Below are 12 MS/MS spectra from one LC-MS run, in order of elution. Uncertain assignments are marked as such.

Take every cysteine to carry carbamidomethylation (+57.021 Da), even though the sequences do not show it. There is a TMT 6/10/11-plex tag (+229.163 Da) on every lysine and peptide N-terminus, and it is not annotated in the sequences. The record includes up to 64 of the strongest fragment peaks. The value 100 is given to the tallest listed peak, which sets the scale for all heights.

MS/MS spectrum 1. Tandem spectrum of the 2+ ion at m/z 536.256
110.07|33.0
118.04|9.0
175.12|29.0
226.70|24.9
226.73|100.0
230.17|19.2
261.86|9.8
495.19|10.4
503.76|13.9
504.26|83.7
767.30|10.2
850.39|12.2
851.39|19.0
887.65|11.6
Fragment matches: none
Proposed peptide: unidentified

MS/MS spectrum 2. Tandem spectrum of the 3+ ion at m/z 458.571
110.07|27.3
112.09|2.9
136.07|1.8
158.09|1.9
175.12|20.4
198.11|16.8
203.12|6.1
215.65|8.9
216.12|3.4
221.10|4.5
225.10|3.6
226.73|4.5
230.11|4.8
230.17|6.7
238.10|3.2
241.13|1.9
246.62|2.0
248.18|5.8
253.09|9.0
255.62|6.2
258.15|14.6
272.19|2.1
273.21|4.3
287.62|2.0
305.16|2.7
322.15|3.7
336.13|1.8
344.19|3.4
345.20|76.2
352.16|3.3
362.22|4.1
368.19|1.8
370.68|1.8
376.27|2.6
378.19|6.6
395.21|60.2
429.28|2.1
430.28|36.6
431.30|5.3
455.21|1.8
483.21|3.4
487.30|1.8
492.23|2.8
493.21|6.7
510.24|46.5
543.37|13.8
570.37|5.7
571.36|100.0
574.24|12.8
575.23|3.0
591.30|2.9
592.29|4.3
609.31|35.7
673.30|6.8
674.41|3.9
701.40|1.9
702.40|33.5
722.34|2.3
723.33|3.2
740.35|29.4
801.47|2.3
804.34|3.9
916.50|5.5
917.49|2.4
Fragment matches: none
Proposed peptide: none found
Part of the spectrum fits: DIIMVDHM[Oxidation]R/3 at m/z 458.91, with 175.12 [y1]; 322.15 [y2]; 571.36 [b3]; 574.24 [y4]; 673.30 [y5]; 702.40 [b4]; 801.47 [b5]; 804.34 [y6]; 916.50 [b6]

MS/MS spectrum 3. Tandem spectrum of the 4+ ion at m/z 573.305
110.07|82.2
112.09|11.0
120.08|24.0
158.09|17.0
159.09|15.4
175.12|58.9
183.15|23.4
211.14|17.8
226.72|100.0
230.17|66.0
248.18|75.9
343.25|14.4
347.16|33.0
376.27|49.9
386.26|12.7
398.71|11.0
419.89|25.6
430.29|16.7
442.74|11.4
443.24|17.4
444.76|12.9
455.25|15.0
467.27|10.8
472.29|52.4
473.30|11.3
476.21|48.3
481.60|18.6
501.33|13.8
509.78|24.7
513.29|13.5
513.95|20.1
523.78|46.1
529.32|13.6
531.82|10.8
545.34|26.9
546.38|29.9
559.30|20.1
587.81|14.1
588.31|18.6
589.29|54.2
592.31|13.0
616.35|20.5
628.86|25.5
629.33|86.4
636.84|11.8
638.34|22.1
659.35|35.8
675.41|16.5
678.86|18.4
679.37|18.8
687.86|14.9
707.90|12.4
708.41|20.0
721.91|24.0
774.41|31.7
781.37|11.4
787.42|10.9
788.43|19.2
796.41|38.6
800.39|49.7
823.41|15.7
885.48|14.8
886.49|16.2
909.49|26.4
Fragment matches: none
Proposed peptide: no peptide assigned

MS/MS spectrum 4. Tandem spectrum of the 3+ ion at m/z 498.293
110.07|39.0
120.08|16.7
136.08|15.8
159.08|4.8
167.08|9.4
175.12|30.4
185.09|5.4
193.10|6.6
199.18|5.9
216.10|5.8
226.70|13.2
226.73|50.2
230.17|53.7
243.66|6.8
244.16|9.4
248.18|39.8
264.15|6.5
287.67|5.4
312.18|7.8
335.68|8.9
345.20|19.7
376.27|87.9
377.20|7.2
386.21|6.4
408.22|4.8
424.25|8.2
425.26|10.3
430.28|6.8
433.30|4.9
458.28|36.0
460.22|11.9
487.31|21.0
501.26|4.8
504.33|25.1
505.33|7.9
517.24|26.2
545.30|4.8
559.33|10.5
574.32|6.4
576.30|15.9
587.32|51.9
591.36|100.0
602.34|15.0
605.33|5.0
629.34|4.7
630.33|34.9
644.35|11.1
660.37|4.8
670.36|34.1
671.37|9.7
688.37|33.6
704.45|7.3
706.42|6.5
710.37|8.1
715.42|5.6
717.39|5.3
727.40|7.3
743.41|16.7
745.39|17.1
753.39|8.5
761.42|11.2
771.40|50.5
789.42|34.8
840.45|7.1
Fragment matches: 376.27 [y1 +K]; 504.33 [y2 +Q]; 591.36 [y3 +S]; 704.45 [y4 +I]; 345.20 [b1 +D]; 458.28 [b2 +L]; 587.32 [b3 +E]; 688.37 [b4 +T]; 789.42 [b5 +T]; 487.31 [y2-NH3]; 244.16 [y2-NH3^2]; 287.67 [y3-NH3^2]; 670.36 [b4-H2O]; 771.40 [b5-H2O]; 430.28 [a2]; 559.33 [a3]; 660.37 [a4]; 761.42 [a5]; 216.10 [internal SQ]; 230.17 [tag ion]; 505.33 [y2 13C]; 671.37 [b4-H2O 13C]
Proposed peptide: DLETTISQK
Conf.: 95%
Cleavages seen: 8 of 8
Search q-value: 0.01

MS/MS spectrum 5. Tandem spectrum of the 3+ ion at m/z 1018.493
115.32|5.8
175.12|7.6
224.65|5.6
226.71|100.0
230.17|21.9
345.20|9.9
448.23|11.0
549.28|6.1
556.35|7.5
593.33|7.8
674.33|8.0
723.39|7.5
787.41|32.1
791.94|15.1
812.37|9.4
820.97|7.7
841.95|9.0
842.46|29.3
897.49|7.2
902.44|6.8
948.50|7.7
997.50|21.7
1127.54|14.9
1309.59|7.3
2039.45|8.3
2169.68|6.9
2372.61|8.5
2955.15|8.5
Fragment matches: 175.12 [y1 +R]; 448.23 [y3 +IC]; 674.33 [y5 +PE]; 787.41 [y6 +L]; 902.44 [y7 +D]; 1127.54 [y9 +PQ]; 841.95 [y12^2 +TPK]; 345.20 [b1 +D]; 230.17 [tag ion]
Proposed peptide: DTFSCTM[Oxidation]APDTPKPQDLPEICR
Conf.: 90%
Cleavages seen: 8 of 21
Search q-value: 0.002

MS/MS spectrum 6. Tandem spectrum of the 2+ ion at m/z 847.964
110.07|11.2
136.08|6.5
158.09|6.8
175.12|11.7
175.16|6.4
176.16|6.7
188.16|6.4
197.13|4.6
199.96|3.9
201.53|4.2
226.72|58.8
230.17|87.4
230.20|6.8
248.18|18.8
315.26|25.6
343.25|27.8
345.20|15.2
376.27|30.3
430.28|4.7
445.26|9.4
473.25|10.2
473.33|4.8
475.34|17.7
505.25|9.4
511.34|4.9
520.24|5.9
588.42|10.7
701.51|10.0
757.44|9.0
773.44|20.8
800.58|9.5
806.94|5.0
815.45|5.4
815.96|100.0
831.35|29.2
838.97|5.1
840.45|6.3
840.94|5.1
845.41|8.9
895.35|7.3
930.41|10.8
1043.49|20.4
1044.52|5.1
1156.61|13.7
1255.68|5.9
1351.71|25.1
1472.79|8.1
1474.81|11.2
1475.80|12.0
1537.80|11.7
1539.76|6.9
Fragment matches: 376.27 [y1 +K]; 475.34 [y2 +V]; 588.42 [y3 +L]; 701.51 [y4 +L]; 800.58 [y5 +V]; 345.20 [b1 +D]; 473.25 [b2 +Q]; 895.35 [b5 +M[Oxidation]CD]; 831.35 [b5-CH4SO]; 930.41 [b6-CH4SO]; 445.26 [a2]; 815.96 [parent-CH4SO^2]; 838.97 [parent-H2O^2]; 230.17 [tag ion]
Proposed peptide: DQM[Oxidation]CDVLLVK
Conf.: 95%
Cleavages seen: 7 of 9
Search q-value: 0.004

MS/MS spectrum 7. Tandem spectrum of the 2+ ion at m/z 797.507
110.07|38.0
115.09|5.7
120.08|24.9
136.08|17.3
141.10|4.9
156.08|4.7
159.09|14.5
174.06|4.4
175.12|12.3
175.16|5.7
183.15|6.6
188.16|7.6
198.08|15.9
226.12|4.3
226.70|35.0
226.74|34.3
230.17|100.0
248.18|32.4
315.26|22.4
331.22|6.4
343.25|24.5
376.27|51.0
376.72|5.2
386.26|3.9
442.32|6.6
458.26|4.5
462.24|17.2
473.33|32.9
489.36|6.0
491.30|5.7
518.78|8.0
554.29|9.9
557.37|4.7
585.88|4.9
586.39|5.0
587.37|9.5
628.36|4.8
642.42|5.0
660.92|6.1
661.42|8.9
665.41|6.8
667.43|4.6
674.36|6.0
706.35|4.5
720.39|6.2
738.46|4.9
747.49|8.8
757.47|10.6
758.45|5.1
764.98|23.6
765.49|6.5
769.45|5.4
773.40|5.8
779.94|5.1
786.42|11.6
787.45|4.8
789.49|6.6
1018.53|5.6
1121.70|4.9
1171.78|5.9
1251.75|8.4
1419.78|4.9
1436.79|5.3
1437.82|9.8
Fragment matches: 376.27 [y1 +K]; 473.33 [y2 +P]; 587.37 [y3 +N]; 757.47 [y5 +GI]; 1251.75 [y10]; 343.25 [b1 +L]; 667.43 [b4 +PLN]; 738.46 [b5 +A]; 1121.70 [b9]; 315.26 [a1]; 230.17 [tag ion]
Proposed peptide: LPLNAVGINPK
Conf.: 90%
Cleavages seen: 7 of 10
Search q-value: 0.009

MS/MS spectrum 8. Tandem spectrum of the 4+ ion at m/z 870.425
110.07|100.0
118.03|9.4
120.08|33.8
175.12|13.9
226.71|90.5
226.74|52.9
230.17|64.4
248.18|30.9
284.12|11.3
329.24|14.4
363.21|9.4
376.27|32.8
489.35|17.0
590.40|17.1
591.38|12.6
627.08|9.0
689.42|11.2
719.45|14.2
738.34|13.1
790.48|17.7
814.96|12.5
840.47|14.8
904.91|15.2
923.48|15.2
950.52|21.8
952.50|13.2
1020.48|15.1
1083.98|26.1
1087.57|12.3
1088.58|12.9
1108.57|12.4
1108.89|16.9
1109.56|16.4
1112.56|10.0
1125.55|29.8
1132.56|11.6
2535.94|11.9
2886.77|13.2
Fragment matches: 376.27 [y1 +K]; 489.35 [y2 +L]; 590.40 [y3 +T]; 719.45 [y4 +E]; 790.48 [y5 +A]; 950.52 [y6 +C]; 1087.57 [y7 +H]; 329.24 [b1 +V]; 1125.55 [b7]; 284.12 [internal PDA]; 110.07 [imm H]; 120.08 [imm F]; 230.17 [tag ion]; 1088.58 [y7 13C]
Proposed peptide: VQEYNFDHPDAFDTEQLLHCAETLK
Conf.: 90%
Cleavages seen: 9 of 24
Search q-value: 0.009

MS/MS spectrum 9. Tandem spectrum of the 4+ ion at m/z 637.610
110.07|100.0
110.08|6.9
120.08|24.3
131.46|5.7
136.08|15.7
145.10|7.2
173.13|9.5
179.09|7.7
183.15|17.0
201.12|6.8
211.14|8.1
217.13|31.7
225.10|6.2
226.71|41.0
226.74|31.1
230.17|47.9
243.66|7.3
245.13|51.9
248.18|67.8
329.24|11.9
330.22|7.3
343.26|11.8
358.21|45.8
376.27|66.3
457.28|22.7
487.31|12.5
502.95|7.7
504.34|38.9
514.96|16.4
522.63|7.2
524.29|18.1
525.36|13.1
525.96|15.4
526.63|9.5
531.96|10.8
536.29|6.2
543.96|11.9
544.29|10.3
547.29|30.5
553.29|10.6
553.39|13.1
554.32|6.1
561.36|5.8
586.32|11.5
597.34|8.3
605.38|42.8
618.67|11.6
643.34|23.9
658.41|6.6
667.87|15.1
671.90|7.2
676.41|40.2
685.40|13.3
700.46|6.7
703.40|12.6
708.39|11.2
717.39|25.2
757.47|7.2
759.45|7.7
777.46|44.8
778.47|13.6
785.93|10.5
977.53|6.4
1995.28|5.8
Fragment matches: none
Proposed peptide: not identified

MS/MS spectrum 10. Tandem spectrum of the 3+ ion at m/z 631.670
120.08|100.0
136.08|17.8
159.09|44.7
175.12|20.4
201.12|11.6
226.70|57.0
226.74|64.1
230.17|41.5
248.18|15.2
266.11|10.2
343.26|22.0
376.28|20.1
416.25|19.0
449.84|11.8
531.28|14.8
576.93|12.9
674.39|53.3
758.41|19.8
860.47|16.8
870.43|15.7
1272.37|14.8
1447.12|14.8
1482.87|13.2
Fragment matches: 175.12 [y1 +R]; 416.25 [y3 +LQ]; 531.28 [y4 +D]; 758.41 [y6 +NL]; 343.26 [b1 +L]; 674.39 [b4 +TTE]; 860.47 [b5 +W]; 120.08 [imm F]; 159.09 [imm W]; 230.17 [tag ion]
Proposed peptide: LTTEWFQNLDLQR
Conf.: 95%
Cleavages seen: 7 of 12
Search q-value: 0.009

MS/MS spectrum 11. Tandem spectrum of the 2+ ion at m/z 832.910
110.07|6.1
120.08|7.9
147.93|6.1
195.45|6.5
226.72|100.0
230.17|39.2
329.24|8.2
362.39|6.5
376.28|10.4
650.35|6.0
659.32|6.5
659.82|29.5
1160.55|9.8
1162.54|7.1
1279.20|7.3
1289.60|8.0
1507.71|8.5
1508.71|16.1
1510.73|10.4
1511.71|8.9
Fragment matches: none
Proposed peptide: none found

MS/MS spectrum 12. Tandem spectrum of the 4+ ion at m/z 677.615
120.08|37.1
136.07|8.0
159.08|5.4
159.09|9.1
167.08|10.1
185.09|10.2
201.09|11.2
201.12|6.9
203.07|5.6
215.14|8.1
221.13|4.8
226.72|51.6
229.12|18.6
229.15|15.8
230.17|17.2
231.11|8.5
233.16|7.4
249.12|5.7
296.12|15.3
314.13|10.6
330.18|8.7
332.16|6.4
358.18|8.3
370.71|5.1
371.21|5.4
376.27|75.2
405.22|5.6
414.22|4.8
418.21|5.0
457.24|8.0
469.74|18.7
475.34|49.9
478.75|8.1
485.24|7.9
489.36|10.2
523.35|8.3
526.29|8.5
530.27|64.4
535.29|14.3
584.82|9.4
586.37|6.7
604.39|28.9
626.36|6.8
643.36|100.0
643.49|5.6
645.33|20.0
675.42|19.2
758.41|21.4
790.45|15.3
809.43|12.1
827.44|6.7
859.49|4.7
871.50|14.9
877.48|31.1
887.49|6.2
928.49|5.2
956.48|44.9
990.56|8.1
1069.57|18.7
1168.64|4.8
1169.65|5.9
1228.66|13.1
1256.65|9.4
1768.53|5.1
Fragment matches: none
Proposed peptide: not identified

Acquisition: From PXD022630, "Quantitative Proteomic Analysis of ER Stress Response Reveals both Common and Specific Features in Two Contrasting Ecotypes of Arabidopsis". Sample origin: Arabidopsis thaliana. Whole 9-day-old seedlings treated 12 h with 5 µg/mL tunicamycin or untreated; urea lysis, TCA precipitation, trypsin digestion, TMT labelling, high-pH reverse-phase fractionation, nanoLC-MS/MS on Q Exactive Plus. Sample conditions: material: whole seedlings. Proteins were cut into peptides with trypsin. Acquired with HCD fragmentation.